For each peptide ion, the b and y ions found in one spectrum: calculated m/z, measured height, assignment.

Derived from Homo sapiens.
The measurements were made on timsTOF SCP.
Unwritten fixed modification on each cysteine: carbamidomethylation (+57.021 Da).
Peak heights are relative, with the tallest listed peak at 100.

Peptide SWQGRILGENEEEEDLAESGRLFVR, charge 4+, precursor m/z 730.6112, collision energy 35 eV
'274.119': 42 <b2>
'402.177': 42 <b3>
'421.238': 67 <b7²⁺>
'482.272': 62 <y8²⁺>
'514.270': 46 <b9²⁺>
'517.791': 58 <y9²⁺>
'574.333': 91 <y10²⁺>
'615.300': 26 <b5>
'631.846': 34 <y11²⁺>
'635.812': 31 <b11²⁺>
'696.367': 56 <y12²⁺>
'728.384': 19 <b6>
'760.889': 100 <y13²⁺>
'825.410': 47 <y14²⁺>
'841.468': 23 <b7>
'889.931': 44 <y15²⁺>
'898.489': 32 <b8>
'946.953': 36 <y16²⁺>
'1011.474': 40 <y17²⁺>
'1027.532': 36 <b9>
'1039.985': 75 <y18²⁺>

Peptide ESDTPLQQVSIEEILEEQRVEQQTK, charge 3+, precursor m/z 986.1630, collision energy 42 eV
'332.109': 64 <b3>
'433.157': 89 <b4>
'504.278': 21 <y4>
'637.820': 66 <y10²⁺>
'643.293': 62 <b6>
'771.352': 81 <b7>
'879.947': 81 <y14²⁺>
'936.489': 26 <y15²⁺>
'980.005': 70 <y16²⁺>
'998.479': 66 <b9>
'1029.539': 70 <y17²⁺>
'1093.569': 100 <y18²⁺>
'1157.598': 48 <y19²⁺>
'1262.666': 97 <y21²⁺>

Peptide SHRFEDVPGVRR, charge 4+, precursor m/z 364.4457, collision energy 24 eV
'292.685': 59 <y5²⁺>
'329.159': 66 <b5²⁺>
'342.219': 100 <y6²⁺>
'381.199': 64 <b3>
'386.672': 90 <b6²⁺>
'399.733': 68 <y7²⁺>
'430.288': 61 <y3>
'487.310': 31 <y4>
'537.788': 63 <y9²⁺>
'584.363': 42 <y5>
'657.310': 50 <b5>
'772.337': 40 <b6>

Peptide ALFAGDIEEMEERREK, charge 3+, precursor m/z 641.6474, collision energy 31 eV
'332.197': 29 <b3>
'403.234': 22 <b4>
'460.255': 19 <b5>
'575.282': 29 <b6>
'588.358': 16 <y4>
'618.288': 33 <y9²⁺>
'674.830': 27 <y10²⁺>
'717.400': 24 <y5>
'732.343': 35 <y11²⁺>
'760.854': 100 <y12²⁺>
'796.373': 33 <y13²⁺>
'869.907': 58 <y14²⁺>
'926.449': 27 <y15²⁺>

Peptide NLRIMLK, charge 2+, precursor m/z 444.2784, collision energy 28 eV
'260.197': 38 <y2>
'384.235': 100 <b3>
'391.237': 38 <y3>
'497.319': 61 <b4>
'504.321': 39 <y4>
'628.360': 74 <b5>
'660.423': 36 <y5>
'741.444': 39 <b6>
'773.507': 36 <y6>

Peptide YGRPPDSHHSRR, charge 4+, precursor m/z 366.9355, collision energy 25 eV
'377.193': 97 <b3>
'390.205': 89 <y6²⁺>
'418.252': 68 <y3>
'496.244': 100 <y8²⁺>
'544.771': 80 <y9²⁺>
'555.311': 61 <y4>
'910.417': 20 <b8>

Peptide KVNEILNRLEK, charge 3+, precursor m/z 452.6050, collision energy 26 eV
'276.155': 36 <y2>
'386.737': 38 <y6²⁺>
'389.239': 24 <y3>
'443.279': 60 <y7²⁺>
'471.256': 33 <b4>
'507.801': 41 <y8²⁺>
'540.830': 35 <b9²⁺>
'545.341': 22 <y4>
'564.822': 100 <y9²⁺>
'584.340': 28 <b5>
'605.351': 45 <b10²⁺>
'614.356': 99 <y10²⁺>
'659.383': 24 <y5>
'772.468': 13 <y6>
'885.552': 27 <y7>
'1014.594': 32 <y8>
'1128.637': 29 <y9>

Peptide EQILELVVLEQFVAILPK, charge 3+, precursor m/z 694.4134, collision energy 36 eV
'357.250': 100 <y3>
'371.193': 59 <b3>
'458.287': 75 <y8²⁺>
'470.334': 55 <y4>
'541.371': 37 <y5>
'613.319': 33 <b5>
'628.884': 45 <y11²⁺>
'640.439': 39 <y6>
'726.403': 38 <b6>
'787.508': 46 <y7>
'825.472': 44 <b7>
'915.566': 5 <y8>
'924.540': 36 <b8>
'1037.624': 37 <b9>
'1157.693': 28 <y10>

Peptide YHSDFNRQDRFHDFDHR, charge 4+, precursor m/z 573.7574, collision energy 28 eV
'301.130': 36 <b2>
'312.178': 100 <y2>
'388.162': 19 <b3>
'574.273': 20 <y4>
'689.300': 49 <y5>
'859.875': 73 <b13²⁺>

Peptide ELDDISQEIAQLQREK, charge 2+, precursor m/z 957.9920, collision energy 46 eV
'432.257': 47 <y3>
'473.188': 100 <b4>
'560.315': 72 <y4>
'586.272': 38 <b5>
'673.399': 43 <y5>
'872.495': 53 <y7>
'930.405': 59 <b8>
'985.579': 66 <y8>
'1329.712': 17 <y11>

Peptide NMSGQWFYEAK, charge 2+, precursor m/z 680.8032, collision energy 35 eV
'347.193': 69 <y3>
'510.256': 73 <y4>
'657.324': 66 <y5>
'843.404': 63 <y6>
'1028.484': 100 <y8>
'1115.516': 68 <y9>

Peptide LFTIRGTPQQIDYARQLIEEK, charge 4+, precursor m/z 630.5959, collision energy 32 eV
'261.160': 68 <b2>
'276.155': 77 <y2>
'362.207': 38 <b3>
'395.235': 43 <b7²⁺>
'493.785': 74 <y8²⁺>
'507.790': 92 <b9²⁺>
'571.819': 93 <b10²⁺>
'575.317': 46 <y9²⁺>
'631.393': 56 <b5>
'632.830': 7 <y10²⁺>
'688.414': 17 <b6>
'689.372': 85 <y11²⁺>
'753.402': 100 <y12²⁺>
'789.462': 58 <b7>
'1142.632': 15 <b10>
'1264.653': 30 <y10>

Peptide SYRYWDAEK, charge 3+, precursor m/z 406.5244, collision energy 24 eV
'407.204': 43 <b3>
'462.219': 100 <y4>
'484.235': 69 <y7²⁺>
'565.767': 78 <y8²⁺>
'570.267': 44 <b4>
'648.299': 82 <y5>
'871.373': 28 <b6>
'942.410': 23 <b7>